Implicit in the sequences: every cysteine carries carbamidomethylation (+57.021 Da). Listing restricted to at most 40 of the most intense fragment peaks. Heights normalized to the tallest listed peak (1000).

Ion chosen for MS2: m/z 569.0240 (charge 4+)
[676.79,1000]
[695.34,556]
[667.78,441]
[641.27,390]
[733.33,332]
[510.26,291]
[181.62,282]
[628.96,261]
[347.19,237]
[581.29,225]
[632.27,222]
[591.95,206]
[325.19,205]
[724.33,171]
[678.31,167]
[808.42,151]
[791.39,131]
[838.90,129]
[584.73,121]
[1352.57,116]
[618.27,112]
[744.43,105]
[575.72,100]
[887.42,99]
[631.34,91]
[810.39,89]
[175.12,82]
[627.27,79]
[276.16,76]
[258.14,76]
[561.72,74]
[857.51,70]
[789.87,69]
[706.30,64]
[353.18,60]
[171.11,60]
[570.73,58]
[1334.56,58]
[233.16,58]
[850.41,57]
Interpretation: EAGIEPGPDTYLALLNAYAEK plus a calcium ion in place of two protons (+37.947 Da), site not determined
Chance of being right: 90%
Protein's organism: Cricetulus griseus
Peak annotations: y2+ at 276.16 | y3+ at 347.19 | y4+ at 510.26 | y5+ at 581.29 | y6+ at 695.34 | y7+ at 808.42 | y14++ at 810.39 | y15++ at 838.90 | y16++ at 887.42 | b13+ at 1352.57 | y2-H2O+ at 258.14 | y6-NH3+ at 678.31 | y7-NH3+ at 791.39 | b4-H2O+ at 353.18 | b13-H2O+ at 1334.56

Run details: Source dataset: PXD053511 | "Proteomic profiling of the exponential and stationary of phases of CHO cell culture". Biological source: Cricetulus griseus. Experimental condition: strain: CHO-K1GS (non-antibody producing); material: cell pellet; medium: CD FortiCHO with 4 mM L-glutamine; treatment: cycloheximide before harvest; dose: 100 µg/ml for 5 min; time: 96 h (exponential phase). Protein cleavage by trypsin. Fragment spectra were generated by HCD and measured on Orbitrap Eclipse.